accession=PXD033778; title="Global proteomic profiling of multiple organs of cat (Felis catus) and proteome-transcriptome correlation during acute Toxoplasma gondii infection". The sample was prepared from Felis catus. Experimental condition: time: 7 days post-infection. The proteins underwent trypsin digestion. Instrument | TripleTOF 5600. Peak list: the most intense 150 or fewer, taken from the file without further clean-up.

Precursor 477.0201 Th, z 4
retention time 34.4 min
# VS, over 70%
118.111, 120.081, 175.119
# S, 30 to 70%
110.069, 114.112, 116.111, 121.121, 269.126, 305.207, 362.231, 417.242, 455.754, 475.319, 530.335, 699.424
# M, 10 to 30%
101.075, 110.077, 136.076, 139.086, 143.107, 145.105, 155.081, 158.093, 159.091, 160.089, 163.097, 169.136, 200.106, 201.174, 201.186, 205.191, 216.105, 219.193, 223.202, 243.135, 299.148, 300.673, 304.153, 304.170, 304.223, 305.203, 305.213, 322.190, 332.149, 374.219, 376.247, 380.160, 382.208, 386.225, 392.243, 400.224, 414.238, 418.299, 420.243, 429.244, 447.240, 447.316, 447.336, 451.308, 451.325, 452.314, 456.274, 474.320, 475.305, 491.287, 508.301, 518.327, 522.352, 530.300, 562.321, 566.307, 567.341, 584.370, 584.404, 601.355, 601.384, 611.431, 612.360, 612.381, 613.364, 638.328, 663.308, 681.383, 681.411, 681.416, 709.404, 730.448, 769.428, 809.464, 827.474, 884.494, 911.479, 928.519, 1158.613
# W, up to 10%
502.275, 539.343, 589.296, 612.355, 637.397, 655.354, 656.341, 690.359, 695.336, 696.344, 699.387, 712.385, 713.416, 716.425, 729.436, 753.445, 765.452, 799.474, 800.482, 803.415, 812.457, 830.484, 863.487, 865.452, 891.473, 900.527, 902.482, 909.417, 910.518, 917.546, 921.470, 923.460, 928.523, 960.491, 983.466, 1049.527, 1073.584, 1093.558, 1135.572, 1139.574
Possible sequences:
#1 (+304.21)-GLHSQTFTQALLER	90%
Mods: an iTRAQ 8-plex tag on the N-terminus; Chemical formula: C77[13C]7H137N24[15N]O25; Mass error: +4.7 ppm; Bonds covered: 12 of 13; Protein match: LAS1 like ribosome biogenesis factor (LAS1L, A0ABI7X246); Protein positions: 373-386; Neutral mass: 1904.051 Da; Residues whose order the peaks leave open: L12-E13
Matched peaks: y1 at 175.119; y3 at 417.242; y4 at 530.335; y5 at 601.355; y6 at 729.436; y7 at 830.484; b1 at 362.231; b2 at 475.319; b3 at 612.381; b4 at 699.424; b5 at 827.474; b5++ at 414.238; b6 at 928.519; y1-NH3 at 158.093; y3-NH3 at 400.224; y7-H2O at 812.457; y11-H2O++ at 638.328; b4-H2O at 681.411; b5-H2O at 809.464; b6-H2O at 910.518; b6-NH3 at 911.479; b6-H2O++ at 455.754; b8-H2O at 1158.613; a2 at 447.316; a5 at 799.474; a6 at 900.527; Imm-H at 110.069; whole tag at 305.213; reporter ion at 114.112; reporter ion at 116.111; reporter ion at 118.111; reporter ion at 121.121